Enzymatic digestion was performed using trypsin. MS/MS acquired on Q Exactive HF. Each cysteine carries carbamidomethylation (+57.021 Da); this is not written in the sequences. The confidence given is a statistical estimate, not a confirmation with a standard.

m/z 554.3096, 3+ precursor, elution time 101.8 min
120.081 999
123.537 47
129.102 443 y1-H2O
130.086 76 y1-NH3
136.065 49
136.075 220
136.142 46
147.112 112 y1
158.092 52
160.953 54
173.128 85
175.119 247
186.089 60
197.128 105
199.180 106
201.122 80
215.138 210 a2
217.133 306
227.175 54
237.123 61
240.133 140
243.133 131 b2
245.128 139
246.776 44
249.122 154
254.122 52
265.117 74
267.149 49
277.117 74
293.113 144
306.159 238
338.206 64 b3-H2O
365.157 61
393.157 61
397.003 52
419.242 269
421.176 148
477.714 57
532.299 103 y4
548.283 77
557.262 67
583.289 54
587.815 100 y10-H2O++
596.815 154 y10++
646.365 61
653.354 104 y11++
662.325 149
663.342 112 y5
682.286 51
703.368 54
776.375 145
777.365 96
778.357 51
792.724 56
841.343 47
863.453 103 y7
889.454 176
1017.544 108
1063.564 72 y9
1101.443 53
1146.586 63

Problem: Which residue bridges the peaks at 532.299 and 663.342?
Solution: The separation is 131.043, consistent with methionine (M) at residue mass 131.040.

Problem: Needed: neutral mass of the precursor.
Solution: Neutral mass: 1659.907 Da; formula: (m/z − 1.00728) × 3.

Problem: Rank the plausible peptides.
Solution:
#1 ELIIESLSIMKEQK: 0.99

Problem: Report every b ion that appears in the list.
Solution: b2.

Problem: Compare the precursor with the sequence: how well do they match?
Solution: The calculated m/z equals 554.3112; accordingly, the error equals -2.8 ppm.

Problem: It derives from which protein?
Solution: Acetyltransferase (BATR1942_16980, A0ABM5M292), residues 94 to 107.